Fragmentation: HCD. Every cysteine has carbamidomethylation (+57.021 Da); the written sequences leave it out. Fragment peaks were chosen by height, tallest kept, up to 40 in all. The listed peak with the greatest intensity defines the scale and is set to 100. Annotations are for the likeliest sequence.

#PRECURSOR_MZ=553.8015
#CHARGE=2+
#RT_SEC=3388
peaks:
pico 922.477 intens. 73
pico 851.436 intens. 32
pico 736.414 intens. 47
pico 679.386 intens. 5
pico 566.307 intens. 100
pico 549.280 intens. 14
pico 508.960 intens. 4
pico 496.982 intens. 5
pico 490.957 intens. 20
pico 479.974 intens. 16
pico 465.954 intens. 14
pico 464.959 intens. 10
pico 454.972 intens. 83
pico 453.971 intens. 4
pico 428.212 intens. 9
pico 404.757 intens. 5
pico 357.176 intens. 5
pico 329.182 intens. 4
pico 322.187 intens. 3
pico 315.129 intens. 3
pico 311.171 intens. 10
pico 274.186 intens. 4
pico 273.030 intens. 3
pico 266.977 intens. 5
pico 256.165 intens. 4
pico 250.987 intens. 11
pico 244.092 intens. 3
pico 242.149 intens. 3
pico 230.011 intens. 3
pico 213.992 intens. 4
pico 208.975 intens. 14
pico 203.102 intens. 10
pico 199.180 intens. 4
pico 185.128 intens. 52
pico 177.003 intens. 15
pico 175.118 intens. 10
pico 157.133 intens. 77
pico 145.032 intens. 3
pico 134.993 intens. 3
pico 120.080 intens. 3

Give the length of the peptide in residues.
It has 10 residues.

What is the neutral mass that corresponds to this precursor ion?
It comes to 1105.588 Da, via (m/z − 1.00728) × 2.

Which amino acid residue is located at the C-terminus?
It is arginine (R).

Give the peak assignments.
566.307 y4, 157.133 a2, 922.477 y8, 185.128 b2, 736.414 y6, 851.436 y7, 549.280 y4-NH3, 175.118 y1, 428.212 b5, 679.386 y5, 357.176 internal-LADG, 256.165 b3, 322.187 y2, 120.080 Imm-F, 244.092 internal-ADG

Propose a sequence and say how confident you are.
ALADGIPFFR
Probability: 99%

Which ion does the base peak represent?
m/z 566.307: y4, the last 4 residues (PFFR), charge 1+.

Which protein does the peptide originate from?
tRNA 2'-phosphotransferase 1 (TRPT1, Q86TN4), residues 184 to 193.

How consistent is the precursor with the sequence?
The calculated value is m/z 553.8033, and the resulting error is -3.2 ppm.

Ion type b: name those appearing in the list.
b2, b3 and b5.